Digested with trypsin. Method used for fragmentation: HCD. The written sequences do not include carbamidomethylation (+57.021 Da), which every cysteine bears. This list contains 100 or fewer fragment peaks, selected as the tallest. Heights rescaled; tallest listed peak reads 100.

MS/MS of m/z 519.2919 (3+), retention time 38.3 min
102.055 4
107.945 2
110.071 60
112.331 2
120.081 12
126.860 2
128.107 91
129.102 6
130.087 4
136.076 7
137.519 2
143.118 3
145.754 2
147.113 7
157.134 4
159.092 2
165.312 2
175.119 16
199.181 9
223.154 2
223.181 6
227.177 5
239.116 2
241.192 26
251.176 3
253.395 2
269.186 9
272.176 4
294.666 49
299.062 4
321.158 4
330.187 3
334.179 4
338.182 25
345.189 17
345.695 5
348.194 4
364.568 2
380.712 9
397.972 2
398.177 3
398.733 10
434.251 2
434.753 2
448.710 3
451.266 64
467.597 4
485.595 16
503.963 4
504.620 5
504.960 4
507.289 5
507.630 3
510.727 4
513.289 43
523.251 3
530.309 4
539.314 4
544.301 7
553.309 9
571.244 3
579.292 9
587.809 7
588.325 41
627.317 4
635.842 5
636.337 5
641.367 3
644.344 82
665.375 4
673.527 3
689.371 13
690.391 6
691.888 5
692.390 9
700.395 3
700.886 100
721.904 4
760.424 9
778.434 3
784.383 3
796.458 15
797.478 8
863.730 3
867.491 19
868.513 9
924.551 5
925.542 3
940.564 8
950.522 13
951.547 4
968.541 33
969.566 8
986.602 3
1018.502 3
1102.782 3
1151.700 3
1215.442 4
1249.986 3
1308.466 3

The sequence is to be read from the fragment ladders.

Precursor record: m/z 519.2919 | charge 3+ | neutral mass 1554.854 Da.

y-ion series, C-terminus onward, starting at 19.018 (water plus a proton):
y1 175.119: +156.101 = R
y2 338.182: +163.063 = Y
y3 451.266: +113.084 = L/I
y4 588.325: +137.059 = H
y5 689.371: +101.046 = T
y(n) 1018.502: +329.131 = a gap that this step does not resolve
From the last y ion up to MH+: 537.36 = a gap that this step does not resolve

b-ion series, N-terminus onward, starting at 1.007 (a proton):
b(n) 269.186: +268.179 = a gap that this step does not resolve
b(n) 796.458: +527.272 = a gap that this step does not resolve
b(n) 867.491: +71.033 = A
b(n) 968.541: +101.050 = T

Between the cleavages of b 269.186 and y 1018.502, by the precursor mass: 269.18 = a gap that could be L/I + R
Between the cleavages of b 796.458 and y 1018.502, by the precursor mass: 258.09 = a mass that would fit E + E

These steps get as far as {268.179}{269.18}{258.09}ATHLYR, leaving the gaps open. L = Leu or Ile.

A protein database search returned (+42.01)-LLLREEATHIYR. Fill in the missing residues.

268.179 = (+42.01)-LL (calculated 268.179)
269.18 = LR (calculated 269.185)
258.09 = EE (calculated 258.085)
Peptide mass: 1554.852 Da (calculated).

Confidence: 0.99
Peak labels: imm. E 102.06; imm. H 110.07; a1+ 128.11; imm. Y 136.08; y1+ 175.12; LL-CO internal 199.18; LL internal 227.18; TH internal 239.12; a2+ 241.19; b2-H2O+ 251.18; b2+ 269.19; y4++ 294.67; y2-NH3+ 321.16; y2+ 338.18; y5++ 345.19; y6++ 380.71; b6++ 398.73; b7++ 434.25; b7++ isotope 434.75; y3+ 451.27; y11+++ 467.60; parent-H2O+++ 513.29; b9-H2O++ 544.30; b9++ 553.31; y9-NH3++ 579.29; y9++ 587.81; y4+ 588.33; y10++ 644.34; y5+ 689.37; y11-H2O++ 691.89; y11++ 700.89; parent++ 778.43; b6+ 796.46; b7+ 867.49; b8-H2O+ 950.52; b8+ 968.54; y8+ 1018.50